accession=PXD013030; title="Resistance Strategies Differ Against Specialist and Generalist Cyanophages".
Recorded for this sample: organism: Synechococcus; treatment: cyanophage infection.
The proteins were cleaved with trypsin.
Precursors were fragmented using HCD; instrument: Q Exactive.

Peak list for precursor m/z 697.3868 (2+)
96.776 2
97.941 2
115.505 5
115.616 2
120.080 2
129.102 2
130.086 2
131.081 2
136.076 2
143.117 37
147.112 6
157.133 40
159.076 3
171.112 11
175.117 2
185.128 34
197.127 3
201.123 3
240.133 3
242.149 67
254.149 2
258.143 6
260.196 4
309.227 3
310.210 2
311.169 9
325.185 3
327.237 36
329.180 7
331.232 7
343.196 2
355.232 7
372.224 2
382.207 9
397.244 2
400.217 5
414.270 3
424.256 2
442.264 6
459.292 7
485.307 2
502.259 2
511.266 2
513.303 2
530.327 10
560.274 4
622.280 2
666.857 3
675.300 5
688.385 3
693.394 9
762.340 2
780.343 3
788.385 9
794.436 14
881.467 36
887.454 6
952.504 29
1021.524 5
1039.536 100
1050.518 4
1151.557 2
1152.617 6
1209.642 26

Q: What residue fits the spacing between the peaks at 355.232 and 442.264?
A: The gap comes to 87.032. The residue that fits is serine (S), residue mass 87.032.

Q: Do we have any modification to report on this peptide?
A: No.

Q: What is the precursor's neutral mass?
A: It is 1392.759 Da, since (m/z − 1.00728) × 2 gives that value.

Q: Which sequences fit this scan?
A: ALGISASTYAQALK
ID confidence: almost certain

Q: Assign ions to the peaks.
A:
129.102 y1-H2O
130.086 y1-NH3
131.081 internal SA-CO
136.076 imm(Y)
143.117 internal LG-CO
147.112 y1
157.133 a2
159.076 internal SA
171.112 internal LG
185.128 b2
201.123 internal IS
240.133 internal GIS-H2O
242.149 b3
258.143 internal GIS
260.196 y2
327.237 a4
329.180 internal GISA
331.232 y3
355.232 b4
414.270 a5
424.256 b5-H2O
442.264 b5
459.292 y4
485.307 a6
511.266 y10-H2O++
513.303 b6
530.327 y5
688.385 parent-H2O++
693.394 y6
794.436 y7
881.467 y8
952.504 y9
1021.524 y10-H2O
1039.536 y10
1152.617 y11
1209.642 y12

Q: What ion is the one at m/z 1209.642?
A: m/z 1209.642: y12, the last 12 residues (GISASTYAQALK), charge 1+.

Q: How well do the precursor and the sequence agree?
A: Calculated m/z: 697.3879; error: -1.6 ppm.

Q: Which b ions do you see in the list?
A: b2, b3, b4, b5 and b6.

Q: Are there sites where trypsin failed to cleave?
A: None present.